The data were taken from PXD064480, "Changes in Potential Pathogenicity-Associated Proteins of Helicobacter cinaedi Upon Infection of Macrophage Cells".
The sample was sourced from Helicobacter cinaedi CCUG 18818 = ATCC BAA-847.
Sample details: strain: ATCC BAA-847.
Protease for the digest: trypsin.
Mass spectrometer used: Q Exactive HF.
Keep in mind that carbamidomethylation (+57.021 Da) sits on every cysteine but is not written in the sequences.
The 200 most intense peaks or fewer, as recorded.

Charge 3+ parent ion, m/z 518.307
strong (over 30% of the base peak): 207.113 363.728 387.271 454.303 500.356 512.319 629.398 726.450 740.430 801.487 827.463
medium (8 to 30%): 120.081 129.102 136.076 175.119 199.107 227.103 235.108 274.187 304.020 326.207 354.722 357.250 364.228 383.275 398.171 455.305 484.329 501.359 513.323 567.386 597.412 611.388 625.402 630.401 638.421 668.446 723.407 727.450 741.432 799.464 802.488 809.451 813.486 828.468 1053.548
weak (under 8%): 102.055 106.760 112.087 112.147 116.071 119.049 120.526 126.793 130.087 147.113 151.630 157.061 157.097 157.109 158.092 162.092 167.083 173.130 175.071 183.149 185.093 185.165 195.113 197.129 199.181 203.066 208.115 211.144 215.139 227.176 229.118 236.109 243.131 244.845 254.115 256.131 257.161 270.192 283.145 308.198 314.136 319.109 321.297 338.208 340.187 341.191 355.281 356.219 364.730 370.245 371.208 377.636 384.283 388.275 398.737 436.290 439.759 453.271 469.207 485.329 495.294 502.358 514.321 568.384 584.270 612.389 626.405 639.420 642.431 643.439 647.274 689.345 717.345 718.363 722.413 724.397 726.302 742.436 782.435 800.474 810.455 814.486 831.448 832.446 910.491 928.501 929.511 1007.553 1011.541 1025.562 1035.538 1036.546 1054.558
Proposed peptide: RLIELDSPEIIVR [secure]
Modifications: none | Chemical formula: C69H121N19O21 | Monoisotopic mass: 1551.8984 Da | Bonds covered: 11 of 12 | Precursor neutral mass: 1551.899 Da | Residues whose order the peaks leave open: R1-L2
Interpreted peaks: 740.430 b6, 500.356 y4, 512.319 b4, 726.450 y6, 629.398 y5, 363.728 y6++, 387.271 y3, 827.463 b7, 175.119 y1, 741.432 b6 iso1, 625.402 b5, 227.103 internal PE, 809.451 b7-H2O, 383.275 b3, 501.359 y4 iso1, 199.107 internal PE-CO, 611.388 y5-H2O, 727.450 y6 iso1, 630.401 y5 iso1, 813.486 y7, 274.187 y2, 364.228 y6++ iso1, 828.468 b7 iso1, 513.323 b4 iso1, 799.464 a7, 1053.548 b9, 723.407 b6-NH3, 597.412 a5, 354.722 y6-H2O++, 810.455 b7-H2O iso1, 928.501 y8, 340.187 internal PEI, 257.161 y2-NH3, 626.405 b5 iso1, 355.281 a3, 388.275 y3 iso1, 157.097 internal SP-CO, 814.486 y7 iso1, 229.118 internal LD, 1054.558 b9 iso1, 612.389 y5-H2O iso1, 270.192 b2, 102.055 immonium E, 722.413 b6-H2O, 185.093 internal SP, 199.181 internal LI-CO, 1035.538 b9-H2O, 742.436 b6 iso2, 203.066 internal DS, 800.474 a7 iso1, 910.491 y8-H2O, 227.176 internal LI, 370.245 y3-NH3, 502.358 y4 iso2, 929.511 y8 iso1, 1036.546 b9-H2O iso1, 453.271 internal PEII, 495.294 b4-NH3, 1025.562 a9, 314.136 internal SPE, 175.071 internal DS-CO, 341.191 internal PEI iso1, 364.730 y6++ iso2, 158.092 y1-NH3, 157.109 y1-H2O, 167.083 internal SP-H2O, 356.219 internal LIE, 338.208 internal LIE-H2O, 112.087 immonium R-NH3